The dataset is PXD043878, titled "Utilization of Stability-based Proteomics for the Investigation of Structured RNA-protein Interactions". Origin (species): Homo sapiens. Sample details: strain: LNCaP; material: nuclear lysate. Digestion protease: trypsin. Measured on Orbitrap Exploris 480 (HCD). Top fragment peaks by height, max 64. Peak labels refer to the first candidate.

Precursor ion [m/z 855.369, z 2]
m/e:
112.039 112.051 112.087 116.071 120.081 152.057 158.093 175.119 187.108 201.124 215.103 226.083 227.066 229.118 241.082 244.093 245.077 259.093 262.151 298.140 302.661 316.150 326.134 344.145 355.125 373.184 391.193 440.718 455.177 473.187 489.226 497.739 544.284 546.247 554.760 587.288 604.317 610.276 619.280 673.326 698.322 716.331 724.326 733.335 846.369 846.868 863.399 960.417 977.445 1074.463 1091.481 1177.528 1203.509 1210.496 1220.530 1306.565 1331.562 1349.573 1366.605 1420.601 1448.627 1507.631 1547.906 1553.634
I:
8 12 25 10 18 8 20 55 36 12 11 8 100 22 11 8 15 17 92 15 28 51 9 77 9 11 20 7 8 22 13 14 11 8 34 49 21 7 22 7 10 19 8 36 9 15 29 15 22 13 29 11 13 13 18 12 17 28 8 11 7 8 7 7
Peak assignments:
mz,ion
175.119,y1 +R
262.151,y2 +S
391.193,y3 +E
604.317,y5 +GR
440.718,y7^2+ +FE
497.739,y8^2+ +N
554.760,y9^2+ +N
619.280,y10^2+ +E
1366.605,y11 +E
733.335,y12^2+ +V
245.077,b2 +(ac)-SD
344.145,b3 +V
473.187,b4 +E
158.093,y1-17
373.184,y3-18
587.288,y5-17
716.331,y6-17
863.399,y7-17
977.445,y8-17
489.226,y8-17^2+
1091.481,y9-17
546.247,y9-17^2+
1220.530,y10-17
610.276,y10-18^2+
1349.573,y11-17
1448.627,y12-17
724.326,y12-18^2+
227.066,b2-18
326.134,b3-18
455.177,b4-18
316.150,a3
846.369,p-18^2+
187.108,int(DV-28)
201.124,int(VE-28)
215.103,int(DV)
226.083,int(EN-18)
229.118,int(VE)
241.082,int(EE-18)
244.093,int(EN)
259.093,int(EE)
112.087,imm(R-17)
120.081,imm(F)
846.868,p-18^2+ isotope
Likeliest peptide: (ac)-SDVEENNFEGRESR 0.99
Mods: acetylation on the N-terminus
Chemical formula: C68H104N22O30
Monoisotopic mass: 1708.7289 Da
Backbone bonds with an ion: 10 of 13
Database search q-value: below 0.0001
Taxon: Homo sapiens
Stretches of unproven order: S1-D2, F8-E9, G10-R11